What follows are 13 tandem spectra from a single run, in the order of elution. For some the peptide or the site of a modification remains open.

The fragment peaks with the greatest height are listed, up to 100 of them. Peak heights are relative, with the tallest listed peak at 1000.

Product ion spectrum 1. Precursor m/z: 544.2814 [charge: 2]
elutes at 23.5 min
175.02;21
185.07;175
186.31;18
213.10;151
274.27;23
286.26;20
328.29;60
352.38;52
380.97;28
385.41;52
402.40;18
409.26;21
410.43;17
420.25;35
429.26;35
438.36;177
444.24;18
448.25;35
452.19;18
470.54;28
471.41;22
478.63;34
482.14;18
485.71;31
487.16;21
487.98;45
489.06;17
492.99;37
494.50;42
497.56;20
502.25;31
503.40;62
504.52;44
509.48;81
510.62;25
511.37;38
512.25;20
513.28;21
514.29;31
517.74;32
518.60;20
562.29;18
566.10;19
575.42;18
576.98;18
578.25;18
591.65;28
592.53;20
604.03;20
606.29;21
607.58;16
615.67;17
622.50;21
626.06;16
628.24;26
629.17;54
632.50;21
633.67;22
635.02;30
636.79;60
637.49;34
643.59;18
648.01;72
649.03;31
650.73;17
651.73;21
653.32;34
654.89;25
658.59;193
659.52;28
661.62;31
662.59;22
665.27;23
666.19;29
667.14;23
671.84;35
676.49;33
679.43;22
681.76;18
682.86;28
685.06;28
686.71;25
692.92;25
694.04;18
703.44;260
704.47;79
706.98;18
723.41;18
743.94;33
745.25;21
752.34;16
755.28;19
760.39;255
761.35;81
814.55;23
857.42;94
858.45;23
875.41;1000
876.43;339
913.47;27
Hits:
* LVDGPCTQVR, fairly high
Peak annotations:
- 185.07: a2
- 213.10: b2
- 274.27: y2
- 328.29: b3
- 438.36: y8^2
- 503.40: y4
- 606.29: y5
- 703.44: y6
- 704.47: y6 iso1
- 760.39: y7
- 761.35: y7 iso1
- 814.55: b8
- 857.42: y8-H2O
- 875.41: y8
- 876.43: y8 iso1
- 913.47: b9

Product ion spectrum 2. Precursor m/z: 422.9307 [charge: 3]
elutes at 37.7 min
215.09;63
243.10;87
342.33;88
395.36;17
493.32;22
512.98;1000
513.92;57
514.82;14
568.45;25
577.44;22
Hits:
* LEPVLLLGKER, low
Peak annotations:
- 215.09: a2
- 243.10: b2
- 342.33: y9^3
- 512.98: y9^2
- 568.45: y10-H2O^2
- 577.44: y10^2

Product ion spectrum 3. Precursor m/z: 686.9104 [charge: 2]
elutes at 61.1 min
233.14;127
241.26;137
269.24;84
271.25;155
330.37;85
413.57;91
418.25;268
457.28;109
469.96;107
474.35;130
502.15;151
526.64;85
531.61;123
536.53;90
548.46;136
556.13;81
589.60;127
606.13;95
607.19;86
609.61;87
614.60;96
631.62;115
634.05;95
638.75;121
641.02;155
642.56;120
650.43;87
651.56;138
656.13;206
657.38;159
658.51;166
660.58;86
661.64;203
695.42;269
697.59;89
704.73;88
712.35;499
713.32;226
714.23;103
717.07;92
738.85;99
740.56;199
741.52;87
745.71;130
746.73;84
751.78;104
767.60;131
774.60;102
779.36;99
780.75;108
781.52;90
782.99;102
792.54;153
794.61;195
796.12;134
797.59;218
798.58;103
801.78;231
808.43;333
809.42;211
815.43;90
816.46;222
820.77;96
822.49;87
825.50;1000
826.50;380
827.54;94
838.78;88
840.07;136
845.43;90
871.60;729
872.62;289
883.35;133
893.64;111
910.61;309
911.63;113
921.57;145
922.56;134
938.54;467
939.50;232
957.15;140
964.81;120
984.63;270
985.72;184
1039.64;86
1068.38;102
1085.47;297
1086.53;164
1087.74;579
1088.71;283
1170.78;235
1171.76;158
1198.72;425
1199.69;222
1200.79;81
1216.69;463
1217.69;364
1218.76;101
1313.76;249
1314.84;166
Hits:
* RECLPLIIFLR, fairly high
Peak annotations:
- 418.25: y3-NH3
- 502.15: b4
- 548.46: y4
- 712.35: b6
- 713.32: b6 iso1
- 774.60: y6
- 808.43: b7-NH3
- 809.42: b7-NH3 iso1
- 825.50: b7
- 826.50: b7 iso1
- 871.60: y7
- 872.62: y7 iso1
- 938.54: b8
- 939.50: b8 iso1
- 984.63: y8
- 985.72: y8 iso1
- 1087.74: y9
- 1088.71: y9 iso1
- 1198.72: b10
- 1216.69: y10
- 1217.69: y10 iso1

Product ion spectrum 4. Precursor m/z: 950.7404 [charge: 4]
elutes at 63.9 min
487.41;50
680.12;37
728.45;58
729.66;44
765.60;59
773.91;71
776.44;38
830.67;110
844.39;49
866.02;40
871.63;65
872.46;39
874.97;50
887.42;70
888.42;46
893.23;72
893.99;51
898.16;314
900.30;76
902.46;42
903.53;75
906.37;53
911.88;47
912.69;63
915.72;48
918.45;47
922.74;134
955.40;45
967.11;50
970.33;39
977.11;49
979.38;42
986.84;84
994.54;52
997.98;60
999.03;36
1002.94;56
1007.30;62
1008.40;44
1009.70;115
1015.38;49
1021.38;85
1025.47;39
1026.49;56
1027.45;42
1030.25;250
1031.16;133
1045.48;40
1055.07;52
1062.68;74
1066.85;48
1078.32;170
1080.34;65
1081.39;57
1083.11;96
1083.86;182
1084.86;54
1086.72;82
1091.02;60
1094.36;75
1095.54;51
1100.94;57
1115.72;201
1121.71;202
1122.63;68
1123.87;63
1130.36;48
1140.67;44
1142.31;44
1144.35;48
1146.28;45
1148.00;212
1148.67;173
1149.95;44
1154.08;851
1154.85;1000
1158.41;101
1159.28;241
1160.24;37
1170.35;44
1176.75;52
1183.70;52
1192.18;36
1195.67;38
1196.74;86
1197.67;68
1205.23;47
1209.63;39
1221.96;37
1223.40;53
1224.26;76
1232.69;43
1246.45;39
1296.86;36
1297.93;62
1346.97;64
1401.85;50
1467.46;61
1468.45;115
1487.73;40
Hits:
* IVKPNGEKPDEFESGISQALLELEMN[Deamidated]SDLKAQLR, very low
* IVKPN[Deamidated]GEKPDEFESGISQALLELEMNSDLKAQLR, very low
* IVKPNGEKPDEFESGISQ[Deamidated]ALLELEMNSDLKAQLR, very low
* IVKPNGEKPDEFESGISQALLELEMNSDLKAQ[Deamidated]LR, very low
Peak annotations under the best match:
- 487.41: y4
- 728.45: y6
- 986.84: y17^2 or b27^3
- 1045.48: y9
- 1083.86: y29^3
- 1115.72: y20^2
- 1121.71: y30^3
- 1154.08: y31^3
- 1159.28: y21^2
- 1176.75: y10
- 1196.74: y32^3

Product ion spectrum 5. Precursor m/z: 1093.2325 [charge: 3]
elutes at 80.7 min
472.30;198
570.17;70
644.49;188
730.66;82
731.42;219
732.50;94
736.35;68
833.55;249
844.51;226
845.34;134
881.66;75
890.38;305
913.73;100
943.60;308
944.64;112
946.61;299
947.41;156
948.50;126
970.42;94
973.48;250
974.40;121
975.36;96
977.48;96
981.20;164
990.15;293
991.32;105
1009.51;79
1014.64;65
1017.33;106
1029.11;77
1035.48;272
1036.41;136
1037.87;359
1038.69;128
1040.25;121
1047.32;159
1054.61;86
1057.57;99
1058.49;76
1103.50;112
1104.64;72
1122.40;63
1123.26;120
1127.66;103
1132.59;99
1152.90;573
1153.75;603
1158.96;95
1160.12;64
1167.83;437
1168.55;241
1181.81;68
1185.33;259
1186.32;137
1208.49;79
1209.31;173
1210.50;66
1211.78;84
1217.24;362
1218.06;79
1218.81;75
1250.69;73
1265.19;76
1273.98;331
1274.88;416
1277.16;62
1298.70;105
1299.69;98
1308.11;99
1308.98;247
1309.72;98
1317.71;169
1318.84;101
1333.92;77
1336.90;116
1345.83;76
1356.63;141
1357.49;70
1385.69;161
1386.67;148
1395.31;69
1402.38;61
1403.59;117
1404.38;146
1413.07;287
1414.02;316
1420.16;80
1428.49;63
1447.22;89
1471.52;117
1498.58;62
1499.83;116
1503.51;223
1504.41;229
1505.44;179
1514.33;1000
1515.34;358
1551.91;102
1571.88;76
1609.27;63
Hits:
* HISDLYEDLRDGHN[Deamidated]LISLLEVLSGDSLPR, medium
Peak annotations:
- 472.30: y4
- 644.49: y6
- 731.42: y7
- 732.50: y7 iso1
- 844.51: y8
- 845.34: y8 iso1
- 881.66: b15-H2O^2
- 890.38: b15^2
- 943.60: y9
- 944.64: y9 iso1
- 973.48: b8
- 974.40: b8 iso1
- 1047.32: b18^2
- 1054.61: y10-H2O
- 1152.90: y21^2
- 1265.19: b22-H2O^2
- 1273.98: b22^2
- 1298.70: y12
- 1299.69: y12 iso1
- 1317.71: b23^2
- 1356.63: y24^2
- 1385.69: y13
- 1386.67: y13 iso1
- 1447.22: b26^2
- 1514.33: y27^2

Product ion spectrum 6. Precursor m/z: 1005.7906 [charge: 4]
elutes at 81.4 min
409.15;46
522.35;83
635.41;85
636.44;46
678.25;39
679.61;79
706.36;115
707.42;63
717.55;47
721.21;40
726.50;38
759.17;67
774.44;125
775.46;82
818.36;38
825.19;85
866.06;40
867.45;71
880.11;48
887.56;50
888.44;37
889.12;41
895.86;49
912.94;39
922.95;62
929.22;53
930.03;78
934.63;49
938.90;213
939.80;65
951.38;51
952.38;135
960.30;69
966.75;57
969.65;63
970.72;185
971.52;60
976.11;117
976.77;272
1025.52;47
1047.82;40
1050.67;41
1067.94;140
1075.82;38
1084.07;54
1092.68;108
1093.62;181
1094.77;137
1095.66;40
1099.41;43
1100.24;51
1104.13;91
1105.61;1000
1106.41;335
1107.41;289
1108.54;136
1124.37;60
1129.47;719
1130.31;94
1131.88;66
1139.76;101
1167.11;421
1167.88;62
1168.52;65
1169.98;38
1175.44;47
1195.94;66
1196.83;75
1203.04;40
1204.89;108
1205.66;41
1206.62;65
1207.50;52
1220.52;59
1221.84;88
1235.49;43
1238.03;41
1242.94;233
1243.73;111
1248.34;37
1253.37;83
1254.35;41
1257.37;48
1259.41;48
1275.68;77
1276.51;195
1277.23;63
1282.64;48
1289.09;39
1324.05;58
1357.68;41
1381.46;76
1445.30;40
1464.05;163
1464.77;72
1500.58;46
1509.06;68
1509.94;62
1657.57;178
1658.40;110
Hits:
* GHVDILAPTVQELAALEKEAQTSFLHLGYLPNQLFR selected as M+1, medium
* GHVDILAPTVQELAALEKEAQ[Deamidated]TSFLHLGYLPNQLFR, very low
Peak annotations under the best match:
- 409.15: b4
- 522.35: b5
- 635.41: b6
- 636.44: b6 iso1
- 706.36: b7
- 707.42: b7 iso1
- 774.44: y6
- 887.56: y7
- 1050.67: y8
- 1067.94: y18^2
- 1105.61: y29^3
- 1167.11: y31^3
- 1220.52: y10
- 1242.94: y33^3
- 1357.68: y11
- 1657.57: y29^2

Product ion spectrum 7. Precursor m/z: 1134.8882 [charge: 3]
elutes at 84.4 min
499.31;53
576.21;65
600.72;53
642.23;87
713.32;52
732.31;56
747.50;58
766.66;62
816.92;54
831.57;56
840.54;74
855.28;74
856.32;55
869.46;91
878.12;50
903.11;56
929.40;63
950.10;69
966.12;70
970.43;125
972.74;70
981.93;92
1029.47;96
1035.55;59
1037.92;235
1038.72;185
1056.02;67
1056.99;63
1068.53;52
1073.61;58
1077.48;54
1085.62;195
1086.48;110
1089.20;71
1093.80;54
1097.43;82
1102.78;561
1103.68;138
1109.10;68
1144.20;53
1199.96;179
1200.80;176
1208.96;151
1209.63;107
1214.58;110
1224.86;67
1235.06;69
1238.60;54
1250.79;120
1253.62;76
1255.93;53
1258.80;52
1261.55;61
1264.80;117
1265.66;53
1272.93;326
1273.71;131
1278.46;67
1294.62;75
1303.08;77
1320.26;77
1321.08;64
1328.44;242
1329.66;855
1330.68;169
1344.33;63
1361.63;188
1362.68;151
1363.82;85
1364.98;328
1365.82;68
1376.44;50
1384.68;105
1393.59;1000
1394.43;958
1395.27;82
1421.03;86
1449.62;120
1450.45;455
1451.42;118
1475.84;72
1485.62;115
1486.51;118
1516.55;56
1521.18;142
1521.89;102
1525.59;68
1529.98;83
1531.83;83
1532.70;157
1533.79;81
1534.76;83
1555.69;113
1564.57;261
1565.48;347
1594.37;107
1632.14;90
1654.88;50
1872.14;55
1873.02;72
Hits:
* FQSAAIGALQEASEAYLVGLFEDTNLCAIHAK + a sodium ion in place of a proton (+21.982 Da) (site open), low
Peak annotations:
- 642.23: y6
- 869.46: y8
- 970.43: y9
- 1068.53: y10-NH3
- 1085.62: y10
- 1086.48: y10 iso1
- 1097.43: y20^2
- 1208.96: y22^2
- 1209.63: b12
- 1214.58: y11
- 1272.93: y23^2
- 1361.63: y12
- 1362.68: y12 iso1
- 1364.98: y25^2
- 1393.59: y26^2
- 1449.62: y27^2
- 1485.62: y28^2
- 1521.18: y29^2
- 1531.83: y14
- 1564.57: y30^2

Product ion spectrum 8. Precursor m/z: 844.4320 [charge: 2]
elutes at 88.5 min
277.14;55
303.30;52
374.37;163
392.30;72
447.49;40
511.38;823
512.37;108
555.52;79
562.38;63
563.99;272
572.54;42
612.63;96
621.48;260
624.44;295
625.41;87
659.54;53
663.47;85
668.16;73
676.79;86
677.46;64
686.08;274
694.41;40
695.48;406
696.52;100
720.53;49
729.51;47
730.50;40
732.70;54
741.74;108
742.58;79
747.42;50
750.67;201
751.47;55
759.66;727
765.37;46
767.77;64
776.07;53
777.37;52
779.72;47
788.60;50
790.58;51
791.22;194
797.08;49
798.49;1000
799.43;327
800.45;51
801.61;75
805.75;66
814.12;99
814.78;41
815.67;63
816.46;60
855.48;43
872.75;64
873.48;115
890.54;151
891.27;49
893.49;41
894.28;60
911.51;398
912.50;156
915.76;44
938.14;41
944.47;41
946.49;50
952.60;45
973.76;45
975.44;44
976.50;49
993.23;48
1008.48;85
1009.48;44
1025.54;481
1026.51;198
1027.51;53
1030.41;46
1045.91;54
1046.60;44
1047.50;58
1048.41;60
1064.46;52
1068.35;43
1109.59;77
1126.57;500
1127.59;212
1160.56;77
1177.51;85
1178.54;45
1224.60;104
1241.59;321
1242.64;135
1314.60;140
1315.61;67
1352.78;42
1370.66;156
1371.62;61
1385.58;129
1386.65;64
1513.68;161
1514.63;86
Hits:
* GLFEDTNLCAIHAKR, fairly high
Peak annotations:
- 303.30: y2
- 374.37: y3
- 511.38: y4
- 512.37: y4 iso1
- 562.38: b5
- 563.99: y10^2
- 621.48: y11^2
- 624.44: y5
- 625.41: y5 iso1
- 663.47: b6
- 676.79: y12-H2O^2
- 686.08: y12^2
- 695.48: y6
- 696.52: y6 iso1
- 759.66: y13^2
- 777.37: b7
- 798.49: y7
- 799.43: y7 iso1
- 873.48: b8-NH3
- 890.54: b8
- 911.51: y8
- 912.50: y8 iso1
- 975.44: b9-H2O
- 976.50: b9-NH3
- 1008.48: y9-NH3
- 1009.48: y9-NH3 iso1
- 1025.54: y9
- 1026.51: y9 iso1
- 1047.50: b10-NH3
- 1064.46: b10
- 1109.59: y10-NH3
- 1126.57: y10
- 1127.59: y10 iso1
- 1160.56: b11-NH3
- 1177.51: b11
- 1178.54: b11 iso1
- 1224.60: y11-NH3
- 1241.59: y11
- 1242.64: y11 iso1
- 1314.60: b12
- 1315.61: b12 iso1
- 1352.78: y12-H2O
- 1370.66: y12
- 1371.62: y12 iso1
- 1385.58: b13
- 1386.65: b13 iso1
- 1513.68: b14
- 1514.63: b14 iso1

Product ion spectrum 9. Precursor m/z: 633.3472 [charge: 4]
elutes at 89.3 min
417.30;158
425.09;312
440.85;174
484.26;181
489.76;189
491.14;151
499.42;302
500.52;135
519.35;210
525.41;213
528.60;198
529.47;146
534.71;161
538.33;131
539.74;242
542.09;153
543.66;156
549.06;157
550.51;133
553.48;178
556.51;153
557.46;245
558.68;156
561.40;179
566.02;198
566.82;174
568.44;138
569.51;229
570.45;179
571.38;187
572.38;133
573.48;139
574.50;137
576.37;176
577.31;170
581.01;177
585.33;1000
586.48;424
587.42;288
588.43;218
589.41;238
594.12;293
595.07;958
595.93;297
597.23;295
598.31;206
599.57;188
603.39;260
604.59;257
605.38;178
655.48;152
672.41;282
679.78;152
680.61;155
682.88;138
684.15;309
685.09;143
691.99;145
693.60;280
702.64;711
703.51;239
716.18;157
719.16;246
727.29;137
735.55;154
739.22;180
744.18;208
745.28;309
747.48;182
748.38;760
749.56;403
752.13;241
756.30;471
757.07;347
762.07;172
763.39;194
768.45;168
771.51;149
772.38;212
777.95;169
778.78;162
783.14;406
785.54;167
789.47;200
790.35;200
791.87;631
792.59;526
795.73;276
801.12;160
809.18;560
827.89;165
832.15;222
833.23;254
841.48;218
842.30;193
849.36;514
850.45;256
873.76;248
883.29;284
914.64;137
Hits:
* [Formyl]-GVLKVFLENVIRDAVTYTEHAK, medium
Peak annotations:
- 484.26: y4
- 525.41: b5
- 585.33: y5
- 586.48: y5 iso1
- 672.41: b6
- 702.64: y12^2 or y18^3
- 745.28: y19^3
- 748.38: y6
- 749.56: y6 iso1
- 752.13: y13^2
- 756.30: b13^2
- 783.14: y20^3 or b14-H2O^2
- 785.54: b7
- 791.87: b14^2
- 809.18: y14^2
- 849.36: y7
- 850.45: y7 iso1
- 914.64: b8

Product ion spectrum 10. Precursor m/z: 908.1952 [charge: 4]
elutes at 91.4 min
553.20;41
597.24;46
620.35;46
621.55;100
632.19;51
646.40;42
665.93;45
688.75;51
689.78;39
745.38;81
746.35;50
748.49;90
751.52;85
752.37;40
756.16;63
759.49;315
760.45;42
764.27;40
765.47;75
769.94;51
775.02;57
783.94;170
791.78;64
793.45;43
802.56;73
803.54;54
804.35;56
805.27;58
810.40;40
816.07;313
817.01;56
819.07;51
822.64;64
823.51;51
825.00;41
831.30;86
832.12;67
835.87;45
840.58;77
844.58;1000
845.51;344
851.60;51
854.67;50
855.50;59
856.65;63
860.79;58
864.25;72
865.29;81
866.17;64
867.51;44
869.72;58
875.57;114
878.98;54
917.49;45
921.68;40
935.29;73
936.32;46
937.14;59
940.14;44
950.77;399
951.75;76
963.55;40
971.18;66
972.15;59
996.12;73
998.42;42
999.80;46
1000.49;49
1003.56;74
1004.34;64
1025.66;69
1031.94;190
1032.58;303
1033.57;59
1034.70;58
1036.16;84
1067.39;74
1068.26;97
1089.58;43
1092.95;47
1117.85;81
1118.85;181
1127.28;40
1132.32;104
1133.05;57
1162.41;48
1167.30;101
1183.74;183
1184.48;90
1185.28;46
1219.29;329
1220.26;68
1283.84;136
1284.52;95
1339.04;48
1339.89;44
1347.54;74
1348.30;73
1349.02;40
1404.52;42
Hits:
* FQSSAVMALQEACEAYLVGLFEDTNLCAIHAKR selected as M+1, fairly high
Peak annotations:
- 620.35: b6
- 621.55: y11^2
- 748.49: b14^2
- 751.52: b7
- 752.37: b7 iso1
- 759.49: y13^2
- 816.07: y14^2
- 844.58: y15^2
- 865.29: b16^2
- 950.77: y17^2
- 1025.66: y9
- 1031.94: y18^2
- 1118.85: y31^3
- 1132.32: y20^2
- 1183.74: y21^2
- 1219.29: y22^2
- 1283.84: y23^2

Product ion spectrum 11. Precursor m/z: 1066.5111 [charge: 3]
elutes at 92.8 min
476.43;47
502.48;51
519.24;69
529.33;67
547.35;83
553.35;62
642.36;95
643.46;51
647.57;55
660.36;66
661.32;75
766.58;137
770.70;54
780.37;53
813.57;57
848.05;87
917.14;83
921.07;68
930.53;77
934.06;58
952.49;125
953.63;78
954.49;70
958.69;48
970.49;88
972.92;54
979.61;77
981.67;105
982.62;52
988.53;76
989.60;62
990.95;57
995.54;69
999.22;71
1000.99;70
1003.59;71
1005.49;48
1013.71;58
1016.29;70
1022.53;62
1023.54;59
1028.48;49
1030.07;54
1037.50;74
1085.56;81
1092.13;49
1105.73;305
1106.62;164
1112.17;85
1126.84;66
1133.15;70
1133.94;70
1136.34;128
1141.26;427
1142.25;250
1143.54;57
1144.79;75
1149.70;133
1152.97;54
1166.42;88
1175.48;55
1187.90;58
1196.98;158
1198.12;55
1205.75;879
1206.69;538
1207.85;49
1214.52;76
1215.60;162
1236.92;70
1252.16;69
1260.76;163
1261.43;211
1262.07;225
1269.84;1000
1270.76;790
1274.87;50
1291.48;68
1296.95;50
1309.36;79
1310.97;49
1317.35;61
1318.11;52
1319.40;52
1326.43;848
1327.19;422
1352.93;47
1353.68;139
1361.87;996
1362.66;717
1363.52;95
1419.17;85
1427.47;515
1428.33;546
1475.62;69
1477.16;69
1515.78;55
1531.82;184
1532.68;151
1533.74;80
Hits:
* SSAVMALQEACEAYLVGLFEDTNLCAIHAK, fairly high
Peak annotations:
- 547.35: b6
- 642.36: y6
- 643.46: y6 iso1
- 660.36: b7
- 766.58: y14^2
- 952.49: y9-H2O
- 953.63: y9-H2O iso1
- 970.49: y9
- 988.53: b10
- 1085.56: y10
- 1105.73: y20^2
- 1141.26: y21^2
- 1205.75: y22^2
- 1214.52: y11
- 1260.76: y23-H2O^2
- 1269.84: y23^2
- 1291.48: b13
- 1326.43: y24^2
- 1361.87: y25^2 or y12
- 1427.47: y26^2
- 1531.82: y14
- 1532.68: y14 iso1

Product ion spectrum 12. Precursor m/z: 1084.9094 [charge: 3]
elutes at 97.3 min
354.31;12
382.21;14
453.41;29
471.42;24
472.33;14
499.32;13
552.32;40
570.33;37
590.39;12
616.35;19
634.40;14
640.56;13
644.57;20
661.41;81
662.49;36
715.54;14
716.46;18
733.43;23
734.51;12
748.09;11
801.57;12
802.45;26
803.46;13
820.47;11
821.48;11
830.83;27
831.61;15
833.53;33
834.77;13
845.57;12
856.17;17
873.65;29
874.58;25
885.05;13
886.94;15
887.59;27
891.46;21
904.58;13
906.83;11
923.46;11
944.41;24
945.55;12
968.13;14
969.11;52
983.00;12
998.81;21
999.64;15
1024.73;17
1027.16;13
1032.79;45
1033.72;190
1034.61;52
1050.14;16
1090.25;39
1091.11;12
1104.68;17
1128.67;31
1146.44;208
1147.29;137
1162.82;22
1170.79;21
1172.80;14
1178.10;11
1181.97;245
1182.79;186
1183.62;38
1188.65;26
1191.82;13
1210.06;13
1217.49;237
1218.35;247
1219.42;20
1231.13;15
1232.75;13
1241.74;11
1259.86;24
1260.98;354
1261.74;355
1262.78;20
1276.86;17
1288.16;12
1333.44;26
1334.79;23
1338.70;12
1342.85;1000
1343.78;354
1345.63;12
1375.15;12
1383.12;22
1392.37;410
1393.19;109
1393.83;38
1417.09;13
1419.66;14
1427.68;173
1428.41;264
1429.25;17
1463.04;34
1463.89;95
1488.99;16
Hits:
* VGATAAVYSAAILEYLTAEVLELAGN[Deamidated]ASKDLK, fairly high
Precursor mass error: -3.5 ppm
Order taken from the database: V1-T4, A11-L13, E14-V20, L21-A24, G25-N26, A27-K32
Peak annotations:
- 471.42: b6
- 552.32: b7-H2O
- 570.33: b7
- 661.41: y6
- 662.49: y6 iso1
- 733.43: b8
- 734.51: b8 iso1
- 802.45: b9-H2O
- 803.46: b9-H2O iso1
- 833.53: y8
- 891.46: b10
- 944.41: b11-H2O
- 945.55: b11-H2O iso1
- 1128.67: y11-H2O
- 1146.44: y21^2 or y11
- 1170.79: b13-H2O
- 1181.97: y22^2
- 1188.65: b13
- 1217.49: y23^2
- 1259.86: y12
- 1260.98: y24^2
- 1427.68: y27^2
- 1463.04: y28^2

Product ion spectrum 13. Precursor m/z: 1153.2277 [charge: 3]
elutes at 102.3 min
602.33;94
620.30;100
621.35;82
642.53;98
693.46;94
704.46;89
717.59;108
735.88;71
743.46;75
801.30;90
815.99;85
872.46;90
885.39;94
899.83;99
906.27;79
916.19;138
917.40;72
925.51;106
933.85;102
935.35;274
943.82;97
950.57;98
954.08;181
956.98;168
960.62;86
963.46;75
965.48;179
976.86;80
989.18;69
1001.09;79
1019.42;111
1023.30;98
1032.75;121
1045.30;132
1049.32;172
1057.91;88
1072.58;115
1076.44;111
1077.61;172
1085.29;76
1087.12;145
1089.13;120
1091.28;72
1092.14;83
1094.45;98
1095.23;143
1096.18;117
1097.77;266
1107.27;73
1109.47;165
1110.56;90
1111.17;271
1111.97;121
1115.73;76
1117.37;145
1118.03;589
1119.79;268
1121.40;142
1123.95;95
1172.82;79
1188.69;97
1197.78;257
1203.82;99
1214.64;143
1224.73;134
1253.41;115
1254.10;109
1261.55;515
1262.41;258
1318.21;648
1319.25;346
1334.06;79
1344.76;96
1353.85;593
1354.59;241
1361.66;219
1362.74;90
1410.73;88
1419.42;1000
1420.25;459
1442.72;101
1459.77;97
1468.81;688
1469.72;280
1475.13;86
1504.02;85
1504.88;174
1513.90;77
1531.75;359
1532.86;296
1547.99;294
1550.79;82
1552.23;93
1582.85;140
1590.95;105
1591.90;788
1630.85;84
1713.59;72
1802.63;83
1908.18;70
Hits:
* FQSSAVMALQEASEAYLVGLFEDTNLCAIHAK selected as M+1, fairly high
Peak annotations:
- 602.33: b6-H2O
- 620.30: b6
- 815.99: y15^2
- 872.46: y16^2
- 935.35: b9
- 954.08: y17^2
- 963.46: b18^2
- 1085.29: y10
- 1097.77: y20^2
- 1197.78: y22^2
- 1214.64: y11
- 1261.55: y23^2
- 1318.21: y24^2
- 1353.85: y25^2
- 1361.66: y12
- 1362.74: y12 iso1
- 1419.42: y26^2
- 1459.77: b27^2 or y27-H2O^2
- 1468.81: y27^2
- 1513.90: y14-H2O
- 1531.75: y14
- 1532.86: y14 iso1
- 1547.99: y29^2
- 1550.79: b15
- 1630.85: y15
- 1713.59: b16

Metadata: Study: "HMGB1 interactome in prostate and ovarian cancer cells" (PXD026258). Sample from Homo sapiens. The proteins had been digested by trypsin. For these measurements the instrument was LTQ Orbitrap Velos and fragmentation was done by CID. Fragment tolerance: 0.5 m/z.